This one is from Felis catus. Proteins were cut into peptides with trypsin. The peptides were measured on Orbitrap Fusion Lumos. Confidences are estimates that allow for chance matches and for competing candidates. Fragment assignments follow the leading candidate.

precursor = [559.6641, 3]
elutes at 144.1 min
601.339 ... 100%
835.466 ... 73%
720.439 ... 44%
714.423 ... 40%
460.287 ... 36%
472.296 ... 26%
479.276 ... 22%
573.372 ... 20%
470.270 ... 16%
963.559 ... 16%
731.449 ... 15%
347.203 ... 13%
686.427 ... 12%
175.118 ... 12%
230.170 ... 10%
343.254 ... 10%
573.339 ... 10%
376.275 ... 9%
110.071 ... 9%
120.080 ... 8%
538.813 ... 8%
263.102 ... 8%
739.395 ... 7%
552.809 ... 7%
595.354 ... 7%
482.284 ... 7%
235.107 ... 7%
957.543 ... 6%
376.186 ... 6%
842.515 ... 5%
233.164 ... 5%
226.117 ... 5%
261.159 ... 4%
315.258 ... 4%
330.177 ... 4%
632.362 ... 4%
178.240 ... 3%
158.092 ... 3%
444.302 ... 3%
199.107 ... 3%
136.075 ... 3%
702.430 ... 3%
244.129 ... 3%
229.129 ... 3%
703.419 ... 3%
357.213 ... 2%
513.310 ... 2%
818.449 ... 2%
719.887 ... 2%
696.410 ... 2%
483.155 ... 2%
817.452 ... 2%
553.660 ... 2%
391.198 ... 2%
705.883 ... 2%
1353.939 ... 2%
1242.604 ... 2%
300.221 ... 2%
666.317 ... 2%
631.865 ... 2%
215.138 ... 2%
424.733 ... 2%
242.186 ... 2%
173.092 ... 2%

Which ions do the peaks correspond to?
y1 (175.118), y3 (347.203), y4 (460.287), y5 (573.372), y6 (720.439), y7 (835.466), b5 (842.515), b6 (957.543), b6^2 (479.276), b7^2 (552.809), y1-NH3 (158.092), y2-NH3 (229.129), y3-NH3 (330.177), y6-H2O (702.430), y6-NH3 (703.419), y7-H2O (817.452), b6-H2O^2 (470.270), a2 (215.138), prec-H2O^3 (553.660), internal TA (173.092), internal FL-CO (233.164), internal DF-CO (235.107), internal FL (261.159), internal DF (263.102), internal DFL (376.186), immonium F (120.080), whole tag (230.170)

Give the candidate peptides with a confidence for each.
IEEIK[+229.1629]DFLLTAR (99%)

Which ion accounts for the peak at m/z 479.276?
That peak, m/z 479.276, is b6^2: the first 6 residues (IEEIKD), charge 2+.

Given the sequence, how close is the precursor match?
The calculated value is m/z 559.6643, and the resulting error is -0.4 ppm.

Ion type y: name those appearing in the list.
y1, y3, y4, y5, y6 and y7.